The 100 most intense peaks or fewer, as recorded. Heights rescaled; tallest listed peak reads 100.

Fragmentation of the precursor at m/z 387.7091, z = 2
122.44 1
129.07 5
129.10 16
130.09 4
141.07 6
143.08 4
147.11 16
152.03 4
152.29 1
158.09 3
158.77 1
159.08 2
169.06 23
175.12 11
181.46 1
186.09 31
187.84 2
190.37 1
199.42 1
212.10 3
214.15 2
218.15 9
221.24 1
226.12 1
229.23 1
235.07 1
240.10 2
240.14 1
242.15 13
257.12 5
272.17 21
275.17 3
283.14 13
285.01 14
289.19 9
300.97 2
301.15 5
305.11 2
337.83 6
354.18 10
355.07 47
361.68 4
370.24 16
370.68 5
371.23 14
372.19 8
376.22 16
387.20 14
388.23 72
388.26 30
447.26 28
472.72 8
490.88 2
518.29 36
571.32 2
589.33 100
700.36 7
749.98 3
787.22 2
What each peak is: 147.11 is y1 +K, 218.15 is y2 +A, 289.19 is y3 +A, 376.22 is y4 +S, 447.26 is y5 +A, 518.29 is y6 +A, 589.33 is y7 +A, 186.09 is b2 +GQ, 257.12 is b3 +A, 129.10 is y1-H2O, 130.09 is y1-NH3, 571.32 is y7-H2O, 700.36 is y8-NH3, 169.06 is b2-NH3, 240.10 is b3-NH3, 158.09 is a2, 141.07 is internal-AS-H2O, 143.08 is internal-AA, 159.08 is internal-AS, 301.15 is internal-AAAS
Candidate: GQAAASAAK
Chance of being right: 99%
Modifications: none; Molecular formula: C31H55N11O12; Theoretical neutral mass: 773.4032 Da; Mass error: +0.6 ppm; Explained intensity: 48%; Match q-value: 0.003; Species: Arabidopsis thaliana; Precursor neutral mass: 773.404 Da

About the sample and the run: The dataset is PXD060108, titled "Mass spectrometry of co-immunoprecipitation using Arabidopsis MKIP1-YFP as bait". Species: Arabidopsis thaliana. Recorded for this sample: strain: Col-0; extract: anti-YFP co-immunoprecipitate. The protease here was trypsin. These spectra were measured on Q Exactive. Multiply charged fragments may be listed at their singly charged m/z, since the data were charge-deconvoluted.